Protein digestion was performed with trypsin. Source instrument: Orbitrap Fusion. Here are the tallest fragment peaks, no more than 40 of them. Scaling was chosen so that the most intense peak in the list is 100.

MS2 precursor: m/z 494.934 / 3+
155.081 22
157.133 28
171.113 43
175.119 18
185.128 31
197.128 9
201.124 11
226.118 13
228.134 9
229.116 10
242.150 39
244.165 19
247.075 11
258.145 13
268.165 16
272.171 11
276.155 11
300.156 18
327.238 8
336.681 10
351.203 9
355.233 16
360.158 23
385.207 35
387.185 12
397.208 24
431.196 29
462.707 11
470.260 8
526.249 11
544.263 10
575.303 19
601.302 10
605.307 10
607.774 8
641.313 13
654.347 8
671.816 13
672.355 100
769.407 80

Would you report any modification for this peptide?
Modifications to report: none.

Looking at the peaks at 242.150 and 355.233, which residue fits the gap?
The residue matching the gap of 113.083 is leucine or isoleucine (L/I), residue mass 113.084.

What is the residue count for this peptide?
It has 14 residues.

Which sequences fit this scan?
AVALMDLPPGLEEK [99%]

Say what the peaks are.
  672.355 y6
  769.407 y7
  171.113 b2
  242.150 b3
  385.207 y7++
  185.128 int. AL
  431.196 int. ALMD
  157.133 int. AL-CO
  397.208 int. PGLE
  360.158 int. LMD
  155.081 int. PG
  575.303 y5
  300.156 int. GLE
  355.233 b4
  268.165 int. PGL
  258.145 y2-H2O
  387.185 y3-H2O
  247.075 int. MD
  276.155 y2
  201.124 int. DL-CO
  526.249 int. PGLEE
  601.302 b6
  336.681 y6++
  229.116 int. DL
  654.347 y6-H2O
  327.238 a4

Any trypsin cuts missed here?
No missed cleavages.

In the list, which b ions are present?
b2, b3, b4 and b6.